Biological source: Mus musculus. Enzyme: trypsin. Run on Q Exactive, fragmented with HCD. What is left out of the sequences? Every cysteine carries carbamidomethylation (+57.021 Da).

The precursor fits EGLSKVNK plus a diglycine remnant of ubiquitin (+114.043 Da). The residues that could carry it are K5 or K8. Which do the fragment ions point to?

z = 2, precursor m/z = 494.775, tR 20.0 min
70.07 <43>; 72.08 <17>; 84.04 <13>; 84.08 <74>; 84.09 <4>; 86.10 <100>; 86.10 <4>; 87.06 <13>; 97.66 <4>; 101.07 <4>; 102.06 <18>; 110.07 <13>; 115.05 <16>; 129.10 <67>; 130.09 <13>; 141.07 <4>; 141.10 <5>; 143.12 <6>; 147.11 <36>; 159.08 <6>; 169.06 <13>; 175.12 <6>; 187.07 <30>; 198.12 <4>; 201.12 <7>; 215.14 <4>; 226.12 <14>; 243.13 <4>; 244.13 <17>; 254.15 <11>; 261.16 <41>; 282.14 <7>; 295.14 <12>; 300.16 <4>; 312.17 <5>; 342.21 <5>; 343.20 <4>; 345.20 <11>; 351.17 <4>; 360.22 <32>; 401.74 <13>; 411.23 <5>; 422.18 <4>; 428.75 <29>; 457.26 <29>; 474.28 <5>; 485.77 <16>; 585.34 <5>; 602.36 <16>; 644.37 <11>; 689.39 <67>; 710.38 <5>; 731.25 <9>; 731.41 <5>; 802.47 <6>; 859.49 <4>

A fit to y1+ at 147.11 and y3+ at 360.22 is obtained with K5 and not with K8. Answer: K5 (EGLSK(+114.04)VNK).

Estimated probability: 0.99
Peak annotations:
* 147.11 = y1+ +K
* 261.16 = y2+ +N
* 360.22 = y3+ +V
* 602.36 = y4+ +K(+114.04)
* 689.39 = y5+ +S
* 345.20 = y5++
* 802.47 = y6+ +L
* 401.74 = y6++
* 859.49 = y7+ +G
* 187.07 = b2+ +EG
* 300.16 = b3+ +L
* 129.10 = y1-H2O+
* 130.09 = y1-NH3+
* 244.13 = y2-NH3+
* 342.21 = y3-H2O+
* 585.34 = y4-NH3+
* 169.06 = b2-H2O+
* 282.14 = b3-H2O+
* 710.38 = b6-H2O+
* 102.06 = a1+
* 159.08 = a2+
* 485.77 = precursor-H2O++
* 201.12 = internal LS
* 72.08 = immonium V
* 84.04 = immonium E-H2O
* 84.08 = immonium K-NH3
* 86.10 = immonium L/I
* 87.06 = immonium N